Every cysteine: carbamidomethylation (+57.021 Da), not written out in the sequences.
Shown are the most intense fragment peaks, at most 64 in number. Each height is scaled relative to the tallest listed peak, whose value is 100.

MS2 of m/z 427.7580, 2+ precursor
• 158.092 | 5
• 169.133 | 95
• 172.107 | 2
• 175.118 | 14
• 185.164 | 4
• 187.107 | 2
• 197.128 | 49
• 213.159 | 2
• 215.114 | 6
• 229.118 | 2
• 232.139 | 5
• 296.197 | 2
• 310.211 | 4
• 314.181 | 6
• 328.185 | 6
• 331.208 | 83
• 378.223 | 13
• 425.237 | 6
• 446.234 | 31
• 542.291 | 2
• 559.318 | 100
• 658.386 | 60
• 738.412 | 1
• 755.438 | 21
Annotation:
* 559.318 = y5
* 169.133 = a2
* 331.208 = y3
* 658.386 = y6
* 197.128 = b2
* 446.234 = y4
* 755.438 = y7
* 175.118 = y1
* 378.223 = y7(2+)
* 215.114 = y2-NH3
* 314.181 = y3-NH3
* 328.185 = internal-VLD
* 425.237 = internal-PVLD
* 232.139 = y2
* 158.092 = y1-NH3
* 310.211 = internal-PVL
* 185.164 = internal-VL-CO
* 542.291 = y5-NH3
* 296.197 = b3
* 229.118 = internal-LD
* 213.159 = internal-VL
* 738.412 = y7-NH3
Leading candidate: VPVLDVGR (confident, 99%)
Mods: none | Chemical formula: C38H67N11O11 | Share of listed intensity explained: 99% | Backbone bonds with an ion: 7 of 7 | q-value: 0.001 | Measured neutral mass: 853.501 Da | Cleavage: one end was not made by the enzyme | Residues whose order the peaks leave open: none

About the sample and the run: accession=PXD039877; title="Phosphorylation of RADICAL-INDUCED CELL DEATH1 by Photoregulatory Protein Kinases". In terms of species, the sample is from Arabidopsis thaliana. Recorded for this sample: material: recombinant GST-RCD1 protein; treatment: in vitro kinase assay with GST-PPK4; extract: TiO2 phosphopeptide enrichment. Proteins were cut into peptides with trypsin. Instrument used: Q Exactive HF. Fragmentation used: HCD.